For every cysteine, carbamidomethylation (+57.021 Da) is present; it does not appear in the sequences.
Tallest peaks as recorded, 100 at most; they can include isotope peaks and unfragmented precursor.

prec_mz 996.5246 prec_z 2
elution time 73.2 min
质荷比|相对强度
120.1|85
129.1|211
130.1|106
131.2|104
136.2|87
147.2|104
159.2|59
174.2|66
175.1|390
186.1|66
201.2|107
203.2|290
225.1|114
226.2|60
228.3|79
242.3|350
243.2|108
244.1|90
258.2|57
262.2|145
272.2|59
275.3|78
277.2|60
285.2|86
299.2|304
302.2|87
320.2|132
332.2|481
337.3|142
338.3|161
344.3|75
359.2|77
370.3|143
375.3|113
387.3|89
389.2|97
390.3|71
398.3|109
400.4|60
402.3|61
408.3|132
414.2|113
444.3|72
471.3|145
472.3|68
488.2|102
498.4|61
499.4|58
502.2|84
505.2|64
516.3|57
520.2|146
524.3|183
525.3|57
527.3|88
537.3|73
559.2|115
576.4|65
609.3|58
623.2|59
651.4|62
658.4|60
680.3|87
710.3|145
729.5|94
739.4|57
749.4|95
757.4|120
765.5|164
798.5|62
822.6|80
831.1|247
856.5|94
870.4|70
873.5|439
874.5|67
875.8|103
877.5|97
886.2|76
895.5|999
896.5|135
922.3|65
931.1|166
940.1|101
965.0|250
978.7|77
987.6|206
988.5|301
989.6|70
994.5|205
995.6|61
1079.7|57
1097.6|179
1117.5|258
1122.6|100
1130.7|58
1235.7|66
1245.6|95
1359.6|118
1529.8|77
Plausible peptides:
1) IQGVETELKVPFNEAW(+3.99)K [90%]
Modifications: oxidation to kynurenine on W16 | Mass error: -0.9 ppm | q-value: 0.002 | Measured neutral mass: 1991.035 Da
Assigned peaks: Imm-F = 120.1 | y1-H2O = 129.1 | y1 = 147.2 | b2-NH3 = 225.1 | b2 = 242.3 | b3 = 299.2 | y2-NH3 = 320.2 | y2 = 337.3 | a4 = 370.3 | b4 = 398.3 | y3 = 408.3 | y4-NH3 = 520.2 | b5 = 527.3 | y4 = 537.3 | y5 = 651.4 | a7 = 729.5 | b7-H2O = 739.4 | b7 = 757.4 | y6 = 798.5 | b8 = 870.4 | y7-H2O = 877.5 | y7 = 895.5 | y7 M+1 = 896.5 | y16 2+ = 940.1 | precursor-H2O 2+ = 987.6 | precursor-NH3 2+ = 988.5 | b10-H2O = 1079.7 | b10 = 1097.6 | y9 = 1122.6 | y10 = 1235.7

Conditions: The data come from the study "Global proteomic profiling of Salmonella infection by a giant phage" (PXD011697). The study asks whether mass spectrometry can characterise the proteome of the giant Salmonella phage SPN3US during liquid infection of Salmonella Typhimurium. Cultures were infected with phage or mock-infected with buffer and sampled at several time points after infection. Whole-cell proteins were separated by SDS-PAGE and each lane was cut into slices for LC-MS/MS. The sample: organism: Salmonella enterica serovar Typhimurium; material: cells; medium: M9CA medium with glucose. Protein digestion was performed with trypsin. Spectra were acquired on Orbitrap Fusion Lumos. Fragment masses are of low resolution, good to about 0.5 m/z.